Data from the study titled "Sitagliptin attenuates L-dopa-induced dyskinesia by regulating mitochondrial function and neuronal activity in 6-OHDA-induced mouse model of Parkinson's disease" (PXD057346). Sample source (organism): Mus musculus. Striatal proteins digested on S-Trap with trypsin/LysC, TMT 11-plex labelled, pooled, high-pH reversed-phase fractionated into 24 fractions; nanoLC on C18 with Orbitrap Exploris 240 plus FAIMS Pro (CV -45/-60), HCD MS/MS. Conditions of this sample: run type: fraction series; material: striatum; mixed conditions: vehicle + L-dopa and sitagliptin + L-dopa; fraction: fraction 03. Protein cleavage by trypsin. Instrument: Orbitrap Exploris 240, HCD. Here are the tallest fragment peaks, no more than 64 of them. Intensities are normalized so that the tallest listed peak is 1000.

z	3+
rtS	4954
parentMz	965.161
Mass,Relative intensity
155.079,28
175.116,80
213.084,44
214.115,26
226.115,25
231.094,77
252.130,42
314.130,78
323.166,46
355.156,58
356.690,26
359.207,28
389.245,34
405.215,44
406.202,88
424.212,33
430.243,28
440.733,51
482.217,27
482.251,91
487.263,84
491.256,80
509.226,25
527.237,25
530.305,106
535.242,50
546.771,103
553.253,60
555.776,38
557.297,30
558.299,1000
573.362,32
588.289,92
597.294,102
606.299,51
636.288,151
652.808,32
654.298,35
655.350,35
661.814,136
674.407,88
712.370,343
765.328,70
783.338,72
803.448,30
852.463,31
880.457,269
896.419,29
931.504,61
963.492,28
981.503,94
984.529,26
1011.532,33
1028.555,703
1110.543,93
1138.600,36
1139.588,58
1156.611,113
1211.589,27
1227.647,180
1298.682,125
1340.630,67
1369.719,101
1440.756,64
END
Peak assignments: 175.12 (y1 +R), 389.25 (y3 +TL), 573.36 (y5 +AL), 674.41 (y6 +T), 803.45 (y7 +E), 931.50 (y9 +GA), 1028.56 (y10 +P), 1156.61 (y11 +Q), 1227.65 (y12 +A), 1298.68 (y13 +A), 1369.72 (y14 +A), 1440.76 (y15 +A), 359.21 (b1 +[TMT6plex]-E), 430.24 (b2 +A), 487.26 (b3 +G), 558.30 (b4 +A), 655.35 (b5 +P), 712.37 (b6 +G), 880.46 (b8 +PA), 981.50 (b9 +T), 1110.54 (b10 +E), 1211.59 (b11 +T), 1340.63 (b12 +E), 1011.53 (y10-NH3), 1138.60 (y11-H2O), 1139.59 (y11-NH3), 963.49 (b9-H2O), 530.31 (a4), 852.46 (a8), 155.08 (internal PG), 213.08 (internal TE-H2O), 214.12 (internal AAA), 226.12 (internal QP), 231.09 (internal TE), 252.13 (internal PGP), 323.17 (internal APGP), 355.16 (internal PGAE), 424.21 (internal PGPAT), 527.24 (internal PGAETA), 553.25 (internal PGPATE)
Candidate peptides:
1. [TMT6plex]-EAGAPGPATETELAAAAQPGAETALTLR (secure, 99%)
Molecular formula: C121[13C]4H206N33[15N]O44
Calculated monoisotopic mass: 2892.5032 Da
Matched intensity: 74%
Species: Mus musculus
Residues whose order the peaks leave open: P7-A8, G20-A21, A24-L25, T26-L27